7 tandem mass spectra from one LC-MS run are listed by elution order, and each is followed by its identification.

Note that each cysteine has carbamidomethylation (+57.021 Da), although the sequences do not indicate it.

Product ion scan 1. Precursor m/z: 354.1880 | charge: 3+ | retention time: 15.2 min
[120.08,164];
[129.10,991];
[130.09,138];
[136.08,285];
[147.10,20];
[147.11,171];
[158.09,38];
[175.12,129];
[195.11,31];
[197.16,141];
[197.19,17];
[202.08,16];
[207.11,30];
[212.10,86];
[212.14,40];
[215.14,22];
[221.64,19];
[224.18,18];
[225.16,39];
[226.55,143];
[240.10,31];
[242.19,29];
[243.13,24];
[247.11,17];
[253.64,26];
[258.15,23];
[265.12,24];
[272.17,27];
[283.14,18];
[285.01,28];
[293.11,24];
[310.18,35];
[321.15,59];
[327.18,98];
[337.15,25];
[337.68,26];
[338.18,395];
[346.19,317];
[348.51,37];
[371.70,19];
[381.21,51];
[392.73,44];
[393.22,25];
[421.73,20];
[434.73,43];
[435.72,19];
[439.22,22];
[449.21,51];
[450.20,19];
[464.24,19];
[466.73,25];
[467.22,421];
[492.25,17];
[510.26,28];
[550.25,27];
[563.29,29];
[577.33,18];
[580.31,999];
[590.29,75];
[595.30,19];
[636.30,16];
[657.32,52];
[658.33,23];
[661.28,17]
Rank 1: KM(+15.99)KFEAYK (prob. 99%)
Fragment ions: 120.08 immonium F, 129.10 y1-18, 130.09 y1-17, 136.08 immonium Y, 147.11 y1, 212.14 b2-64, 310.18 y2, 348.51 prec-17^3, 381.21 y3, 393.22 y6^2, 434.73 y7-64^2, 449.21 b7-17^2, 466.73 y7^2, 492.25 y4-18, 510.26 y4, 657.32 y5

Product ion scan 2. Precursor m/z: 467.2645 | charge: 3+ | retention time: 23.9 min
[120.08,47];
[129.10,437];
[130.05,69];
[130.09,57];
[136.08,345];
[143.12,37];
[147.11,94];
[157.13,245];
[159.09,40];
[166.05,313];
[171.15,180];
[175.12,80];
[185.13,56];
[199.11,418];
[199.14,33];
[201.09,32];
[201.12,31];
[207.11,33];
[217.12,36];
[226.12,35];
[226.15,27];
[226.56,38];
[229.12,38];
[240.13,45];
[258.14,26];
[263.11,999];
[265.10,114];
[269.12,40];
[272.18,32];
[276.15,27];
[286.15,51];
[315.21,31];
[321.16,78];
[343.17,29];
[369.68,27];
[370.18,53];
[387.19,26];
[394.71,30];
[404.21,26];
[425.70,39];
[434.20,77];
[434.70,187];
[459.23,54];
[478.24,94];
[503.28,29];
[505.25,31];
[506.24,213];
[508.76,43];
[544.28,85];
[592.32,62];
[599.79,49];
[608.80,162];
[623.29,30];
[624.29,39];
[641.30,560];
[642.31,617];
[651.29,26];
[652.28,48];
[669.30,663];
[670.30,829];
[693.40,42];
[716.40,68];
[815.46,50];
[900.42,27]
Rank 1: VVEEKVNVVQEK (prob. 90%)
Fragment ions: 129.10 y1-18, 130.09 y1-17, 147.11 y1, 171.15 a2, 199.14 b2, 258.14 y2-18, 276.15 y2, 387.19 y3-17, 404.21 y3, 503.28 y4, 592.32 y10-18^2, 716.40 y6, 815.46 y7

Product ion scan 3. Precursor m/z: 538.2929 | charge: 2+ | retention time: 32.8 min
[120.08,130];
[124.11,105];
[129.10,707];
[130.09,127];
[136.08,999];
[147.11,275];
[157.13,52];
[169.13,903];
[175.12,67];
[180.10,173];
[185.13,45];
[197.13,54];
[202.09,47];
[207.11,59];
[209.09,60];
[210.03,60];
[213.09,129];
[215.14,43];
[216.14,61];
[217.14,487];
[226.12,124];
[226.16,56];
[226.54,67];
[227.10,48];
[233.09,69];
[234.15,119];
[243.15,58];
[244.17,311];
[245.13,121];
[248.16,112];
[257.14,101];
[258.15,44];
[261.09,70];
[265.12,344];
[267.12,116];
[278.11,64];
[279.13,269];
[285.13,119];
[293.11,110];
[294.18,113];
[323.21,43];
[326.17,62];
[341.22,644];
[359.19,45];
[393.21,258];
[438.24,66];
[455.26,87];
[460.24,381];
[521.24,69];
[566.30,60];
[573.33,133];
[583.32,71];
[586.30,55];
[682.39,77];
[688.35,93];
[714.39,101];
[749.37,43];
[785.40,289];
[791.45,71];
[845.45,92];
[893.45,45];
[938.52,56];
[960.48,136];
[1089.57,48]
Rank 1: HFSTLIETK (prob. 90%)
Fragment ions: 120.08 immonium F, 129.10 y1-18, 130.09 y1-17, 147.11 y1, 248.16 y2, 257.14 a2, 285.13 b2, 359.19 y3-18, 586.30 b5, 791.45 y7, 938.52 y8

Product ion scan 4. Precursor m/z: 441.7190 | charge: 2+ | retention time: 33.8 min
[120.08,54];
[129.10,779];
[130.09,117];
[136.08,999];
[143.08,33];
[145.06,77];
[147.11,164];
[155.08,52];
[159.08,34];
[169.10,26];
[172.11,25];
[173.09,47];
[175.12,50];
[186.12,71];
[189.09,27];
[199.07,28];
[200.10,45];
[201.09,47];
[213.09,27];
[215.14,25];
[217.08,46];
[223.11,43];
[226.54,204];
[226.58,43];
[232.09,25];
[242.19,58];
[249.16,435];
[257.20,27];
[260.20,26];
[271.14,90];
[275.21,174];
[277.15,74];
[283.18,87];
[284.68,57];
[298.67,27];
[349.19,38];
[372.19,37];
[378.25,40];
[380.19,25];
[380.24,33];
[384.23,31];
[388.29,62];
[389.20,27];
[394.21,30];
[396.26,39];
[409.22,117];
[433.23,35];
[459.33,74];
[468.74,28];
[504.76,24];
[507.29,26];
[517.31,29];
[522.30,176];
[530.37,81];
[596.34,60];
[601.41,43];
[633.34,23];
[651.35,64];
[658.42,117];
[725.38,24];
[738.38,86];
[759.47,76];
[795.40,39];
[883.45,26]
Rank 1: SGSELSFR (prob. 90%)
Fragment ions: 120.08 immonium F, 145.06 b2, 175.12 y1, 232.09 b3, 389.20 y7-18^2, 409.22 y3, 522.30 y4, 633.34 y5-18, 651.35 y5, 738.38 y6, 795.40 y7

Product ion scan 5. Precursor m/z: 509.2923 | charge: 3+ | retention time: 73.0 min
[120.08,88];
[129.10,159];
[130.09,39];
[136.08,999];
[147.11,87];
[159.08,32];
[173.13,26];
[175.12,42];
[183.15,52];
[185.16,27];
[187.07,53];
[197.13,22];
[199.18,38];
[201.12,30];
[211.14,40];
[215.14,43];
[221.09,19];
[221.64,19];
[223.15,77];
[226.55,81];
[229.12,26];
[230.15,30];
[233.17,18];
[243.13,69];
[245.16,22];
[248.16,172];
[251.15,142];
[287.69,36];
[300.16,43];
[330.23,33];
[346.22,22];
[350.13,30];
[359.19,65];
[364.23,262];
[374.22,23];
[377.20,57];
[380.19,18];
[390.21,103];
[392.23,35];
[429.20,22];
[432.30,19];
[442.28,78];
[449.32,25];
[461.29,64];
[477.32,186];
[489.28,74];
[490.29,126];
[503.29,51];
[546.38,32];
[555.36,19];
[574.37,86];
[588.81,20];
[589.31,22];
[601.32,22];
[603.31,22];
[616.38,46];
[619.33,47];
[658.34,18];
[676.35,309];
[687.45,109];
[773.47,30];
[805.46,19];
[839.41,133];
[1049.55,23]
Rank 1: ILHLPLYGELETK (prob. 99%)
Fragment ions: 129.10 y1-18, 130.09 y1-17, 136.08 immonium Y, 147.11 y1, 159.08 GE-28 internal, 183.15 LP-28 internal, 187.07 GE internal, 199.18 a2, 211.14 LP internal, 215.14 EL-28 internal, 221.09 YG internal, 223.15 LH-28 internal, 230.15 y2-18, 243.13 EL internal, 248.16 y2, 251.15 LH internal, 287.69 b5^2, 300.16 GEL internal, 346.22 b3-18, 350.13 YGE internal, 359.19 y3-18, 364.23 b3, 377.20 y3, 429.20 GELE internal, 449.32 a4, 461.29 LHLP internal, 477.32 b4, 490.29 y4, 503.29 prec-18^3, 546.38 a5, 574.37 b5, 601.32 y5-18, 619.33 y5, 658.34 y6-18, 676.35 y6, 687.45 b6, 839.41 y7, 1049.55 y9

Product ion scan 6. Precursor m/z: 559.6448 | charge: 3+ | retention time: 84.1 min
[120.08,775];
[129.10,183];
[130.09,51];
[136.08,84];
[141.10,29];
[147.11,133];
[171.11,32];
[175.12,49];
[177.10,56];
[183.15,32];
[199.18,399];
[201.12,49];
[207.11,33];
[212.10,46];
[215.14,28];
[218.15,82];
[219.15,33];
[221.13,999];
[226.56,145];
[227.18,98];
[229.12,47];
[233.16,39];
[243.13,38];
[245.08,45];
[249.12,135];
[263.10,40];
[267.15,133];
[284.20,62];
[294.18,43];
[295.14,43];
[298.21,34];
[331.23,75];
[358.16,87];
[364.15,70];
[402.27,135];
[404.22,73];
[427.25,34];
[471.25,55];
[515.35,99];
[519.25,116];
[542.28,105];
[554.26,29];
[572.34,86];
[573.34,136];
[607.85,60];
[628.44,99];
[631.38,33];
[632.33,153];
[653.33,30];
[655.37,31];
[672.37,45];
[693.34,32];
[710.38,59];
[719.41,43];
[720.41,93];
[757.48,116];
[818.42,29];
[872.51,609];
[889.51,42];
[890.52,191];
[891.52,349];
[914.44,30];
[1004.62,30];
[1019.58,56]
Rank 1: KFLLELDSVLDTQR (prob. 90%)
Fragment ions: 120.08 immonium F, 175.12 y1, 404.22 y3, 519.25 y4, 631.38 b5, 632.33 y5
Probably mixed in: LIGLFPNLTK, 2+, precursor 558.34. Ions: 147.11 y1, 227.18 b2, 284.20 b3, 572.34 y5, 719.41 y6, 889.51 y8

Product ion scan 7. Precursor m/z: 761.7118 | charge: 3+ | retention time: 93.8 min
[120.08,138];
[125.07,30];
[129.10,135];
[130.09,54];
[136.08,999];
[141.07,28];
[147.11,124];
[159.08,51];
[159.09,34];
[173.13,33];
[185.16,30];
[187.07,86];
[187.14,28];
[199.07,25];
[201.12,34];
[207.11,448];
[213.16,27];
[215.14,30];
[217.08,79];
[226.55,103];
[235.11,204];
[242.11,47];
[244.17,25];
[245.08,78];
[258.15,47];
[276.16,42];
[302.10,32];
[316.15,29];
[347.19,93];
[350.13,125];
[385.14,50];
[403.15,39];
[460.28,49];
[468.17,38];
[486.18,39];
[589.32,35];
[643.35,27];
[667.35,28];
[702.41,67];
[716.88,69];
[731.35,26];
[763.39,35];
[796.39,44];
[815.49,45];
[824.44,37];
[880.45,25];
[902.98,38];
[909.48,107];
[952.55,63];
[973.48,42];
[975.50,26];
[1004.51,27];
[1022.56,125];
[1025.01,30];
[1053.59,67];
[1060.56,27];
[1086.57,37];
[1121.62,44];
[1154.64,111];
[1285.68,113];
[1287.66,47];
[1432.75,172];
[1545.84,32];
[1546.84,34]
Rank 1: YADEGTTIFMTTHILEIAEK (prob. 99%)
Fragment ions: 120.08 immonium F, 129.10 y1-18, 130.09 y1-17, 136.08 immonium Y, 141.07 GT-18 internal, 147.11 y1, 159.08 GT internal, 187.14 TI-28 internal, 207.11 a2, 215.14 TI internal, 217.08 DE-28 internal, 235.11 b2, 245.08 DE internal, 258.15 y2-18, 276.16 y2, 302.10 DEG internal, 347.19 y3, 350.13 b3, 460.28 y4, 589.32 y5, 702.41 y6, 716.88 y12^2, 815.49 y7, 902.98 y16^2, 952.55 y8, 1025.01 y18^2, 1053.59 y9, 1154.64 y10, 1285.68 y11, 1432.75 y12, 1545.84 y13, 1546.84 y13+i
Probably mixed in: GESEVIIEEFMIK, 2+, precursor 762.38. Ions: 187.07 b2, 403.15 b4, 667.35 y5, 796.39 y6, 909.48 y7, 1022.56 y8

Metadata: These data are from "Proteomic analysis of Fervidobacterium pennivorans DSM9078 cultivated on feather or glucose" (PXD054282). The specimen is from Fervidobacterium pennivorans DSM 9078. Sample conditions: strain: DSM 9078; genome: CP003260. Proteolytic enzyme: trypsin. Run on Orbitrap Exploris 480.